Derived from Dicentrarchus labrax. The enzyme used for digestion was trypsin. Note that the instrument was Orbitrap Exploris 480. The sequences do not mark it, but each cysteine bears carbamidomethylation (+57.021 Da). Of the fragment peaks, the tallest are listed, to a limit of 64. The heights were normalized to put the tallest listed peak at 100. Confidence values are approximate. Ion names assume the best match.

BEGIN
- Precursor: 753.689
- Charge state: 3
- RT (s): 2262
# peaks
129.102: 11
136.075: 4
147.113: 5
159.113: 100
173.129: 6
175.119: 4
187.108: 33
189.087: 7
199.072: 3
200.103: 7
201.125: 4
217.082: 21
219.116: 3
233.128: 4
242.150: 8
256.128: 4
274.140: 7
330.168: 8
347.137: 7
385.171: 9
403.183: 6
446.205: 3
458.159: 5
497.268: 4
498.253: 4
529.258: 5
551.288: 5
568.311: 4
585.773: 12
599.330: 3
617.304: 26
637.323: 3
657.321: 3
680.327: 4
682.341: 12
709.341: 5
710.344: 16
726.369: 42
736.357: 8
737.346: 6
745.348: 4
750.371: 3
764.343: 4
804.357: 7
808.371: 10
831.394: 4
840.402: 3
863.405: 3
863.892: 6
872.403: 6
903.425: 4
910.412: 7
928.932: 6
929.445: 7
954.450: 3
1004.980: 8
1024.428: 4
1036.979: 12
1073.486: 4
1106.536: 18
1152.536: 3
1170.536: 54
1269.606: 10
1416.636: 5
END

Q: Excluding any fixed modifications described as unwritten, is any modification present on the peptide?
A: Yes. Reportable: oxidation on M9 and oxidation on M16.

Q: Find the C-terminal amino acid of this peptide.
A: Lysine, written K.

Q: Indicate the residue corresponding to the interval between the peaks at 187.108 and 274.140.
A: That is a gap of 87.032, so it matches serine (S) (residue mass 87.032).

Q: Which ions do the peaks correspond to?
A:
147.11: y1
551.29: y4
680.33: y5
910.41: y7
1073.49: y8
1170.54: y9
585.77: y9^2
1269.61: y10
1416.64: y11
808.37: y13^2
872.40: y14^2
928.93: y15^2
1036.98: y17^2
187.11: b2
274.14: b3
403.18: b4
129.10: y1-H2O
1106.54: y9-CH4SO
1152.54: y9-H2O
764.34: y12-NH3^2
840.40: y14-CH4SO^2
863.41: y14-H2O^2
863.89: y14-NH3^2
1004.98: y17-CH4SO^2
256.13: b3-H2O
385.17: b4-H2O
498.25: b5-H2O
159.11: a2
189.09: internal-SE-CO
199.07: internal-SE-H2O
200.10: internal-QA
217.08: internal-SE
242.15: internal-LQ
330.17: internal-SEL
347.14: internal-AQM[Oxidation]
446.21: internal-AQM[Oxidation]V
136.08: imm. Y

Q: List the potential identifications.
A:
1) SVSELQAQM[Oxidation]VPYTEEM[Oxidation]KEK (prob. 99%)

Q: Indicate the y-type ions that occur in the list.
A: y1, y4, y5, y7, y8, y9, y10, y11, y13, y14, y15 and y17.

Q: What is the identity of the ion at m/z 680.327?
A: The signal at m/z 680.327 is annotated y5: the last 5 residues (EMKEK), charge 1+.

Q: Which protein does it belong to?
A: Apolipoprotein A-IV (A0A8C4E2Y0), residues 172 to 190.